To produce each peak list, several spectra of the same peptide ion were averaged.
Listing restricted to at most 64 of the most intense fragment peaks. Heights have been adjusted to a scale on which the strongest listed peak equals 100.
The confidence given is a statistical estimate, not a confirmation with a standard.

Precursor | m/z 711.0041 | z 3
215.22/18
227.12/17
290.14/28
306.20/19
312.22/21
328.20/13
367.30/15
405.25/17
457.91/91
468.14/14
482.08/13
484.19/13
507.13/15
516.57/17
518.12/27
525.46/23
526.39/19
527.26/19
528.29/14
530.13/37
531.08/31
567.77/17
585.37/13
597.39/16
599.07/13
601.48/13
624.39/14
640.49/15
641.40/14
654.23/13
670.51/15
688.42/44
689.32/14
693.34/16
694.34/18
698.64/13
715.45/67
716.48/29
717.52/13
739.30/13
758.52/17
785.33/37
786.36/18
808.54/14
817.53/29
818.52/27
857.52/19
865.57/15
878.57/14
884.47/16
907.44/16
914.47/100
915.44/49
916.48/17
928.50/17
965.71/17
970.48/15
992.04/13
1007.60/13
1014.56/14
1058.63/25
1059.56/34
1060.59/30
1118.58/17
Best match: WFPLTENDDVPEGLLDDR (0.90)
Molecular formula: C95H139N23O33 | Theoretical neutral mass: 2129.9906 Da | Matched intensity: 30% | Bonds covered: 7 of 17
Ion assignments:
- y8, 914.47
- y8(2+), 457.91
- y8 isotope, 915.44
- y6, 688.42
- y7, 817.53
- y2, 290.14
- y4, 518.12
- a2, 306.20
- b9, 1118.58
- y3, 405.25
- y6 isotope, 689.32

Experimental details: The sample comes from Escherichia coli. MS/MS fragmentation: HCD. Fragment masses are of low resolution, good to about 0.5 m/z.